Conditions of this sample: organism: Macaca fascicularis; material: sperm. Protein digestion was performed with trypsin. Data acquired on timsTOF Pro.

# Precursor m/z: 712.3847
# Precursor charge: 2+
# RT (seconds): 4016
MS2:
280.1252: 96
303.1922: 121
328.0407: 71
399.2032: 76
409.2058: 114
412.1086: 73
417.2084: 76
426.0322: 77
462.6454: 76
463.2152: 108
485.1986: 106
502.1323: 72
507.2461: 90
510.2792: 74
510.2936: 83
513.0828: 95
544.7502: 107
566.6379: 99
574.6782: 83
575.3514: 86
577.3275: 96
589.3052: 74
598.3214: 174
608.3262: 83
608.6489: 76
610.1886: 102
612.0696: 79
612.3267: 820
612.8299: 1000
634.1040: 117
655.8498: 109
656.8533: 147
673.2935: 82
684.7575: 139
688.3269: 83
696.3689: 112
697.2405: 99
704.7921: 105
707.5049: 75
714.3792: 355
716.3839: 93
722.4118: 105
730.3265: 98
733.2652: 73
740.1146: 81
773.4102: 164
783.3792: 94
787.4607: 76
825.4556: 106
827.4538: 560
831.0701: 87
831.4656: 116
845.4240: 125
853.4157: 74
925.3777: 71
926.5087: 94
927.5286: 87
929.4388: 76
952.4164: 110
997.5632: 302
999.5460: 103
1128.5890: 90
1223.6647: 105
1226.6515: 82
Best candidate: LSPEAVLFTYVGK (0.80)
Fragment ions:
| m/z | ion |
|---|---|
| 612.8299 | y11 2+ isotope |
| 612.3267 | y11 2+ |
| 827.4538 | y7 |
| 714.3792 | y6 |
| 997.5632 | y9 |
| 409.2058 | b4-H2O |
| 696.3689 | y6-H2O |
| 655.8498 | y12 2+ |
| 1223.6647 | y11 |